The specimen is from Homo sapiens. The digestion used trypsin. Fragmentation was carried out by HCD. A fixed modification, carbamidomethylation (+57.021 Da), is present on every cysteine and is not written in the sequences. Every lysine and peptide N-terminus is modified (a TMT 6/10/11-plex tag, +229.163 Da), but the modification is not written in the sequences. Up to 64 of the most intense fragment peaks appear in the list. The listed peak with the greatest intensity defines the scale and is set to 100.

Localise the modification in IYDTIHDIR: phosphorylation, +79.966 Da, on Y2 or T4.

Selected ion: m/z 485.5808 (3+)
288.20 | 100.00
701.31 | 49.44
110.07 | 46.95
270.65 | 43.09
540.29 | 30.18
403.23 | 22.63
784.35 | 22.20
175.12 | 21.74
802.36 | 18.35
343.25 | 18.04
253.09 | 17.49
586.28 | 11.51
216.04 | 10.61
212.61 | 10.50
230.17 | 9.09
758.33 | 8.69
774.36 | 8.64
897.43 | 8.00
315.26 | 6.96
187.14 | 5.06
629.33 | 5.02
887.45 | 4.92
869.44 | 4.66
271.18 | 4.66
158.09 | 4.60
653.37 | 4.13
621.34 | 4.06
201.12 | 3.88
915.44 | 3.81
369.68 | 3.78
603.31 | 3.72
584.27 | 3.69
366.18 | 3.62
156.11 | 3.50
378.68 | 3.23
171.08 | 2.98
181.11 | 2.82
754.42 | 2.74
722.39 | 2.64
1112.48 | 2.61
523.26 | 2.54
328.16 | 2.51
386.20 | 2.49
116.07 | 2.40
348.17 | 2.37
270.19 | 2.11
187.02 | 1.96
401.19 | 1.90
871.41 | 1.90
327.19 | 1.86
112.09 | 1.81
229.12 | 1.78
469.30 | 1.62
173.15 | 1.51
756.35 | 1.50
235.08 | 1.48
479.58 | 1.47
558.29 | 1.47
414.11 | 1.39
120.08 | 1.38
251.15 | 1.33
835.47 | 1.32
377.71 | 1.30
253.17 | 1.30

Answer: Y2 (IY[Phospho]DTIHDIR). On the basis of b_2 at 586.28, b_3 at 701.31 and y_7 at 869.44, the site that fits is Y2, not T4.

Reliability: near certain, 99%
What each peak is:
175.12	y_1
288.20	y_2
403.23	y_3
540.29	y_4
270.65	y_4(2+)
653.37	y_5
327.19	y_5(2+)
754.42	y_6
377.71	y_6(2+)
869.44	y_7
1112.48	y_8
343.25	b_1
586.28	b_2
701.31	b_3
802.36	b_4
915.44	b_5
584.27	b_7(2+)
158.09	y_1-NH3
270.19	y_2-H2O
271.18	y_2-NH3
386.20	y_3-NH3
523.26	y_4-NH3
784.35	b_4-H2O
897.43	b_5-H2O
315.26	a_1
558.29	a_2
774.36	a_4
887.45	a_5
479.58	precursor-H2O(3+)
201.12	int(DI-CO)
229.12	int(DI)
251.15	int(IH)
253.09	int(HD)
366.18	int(IHD)
110.07	imm H
112.09	imm R-NH3
216.04	imm Y(ph)
230.17	whole tag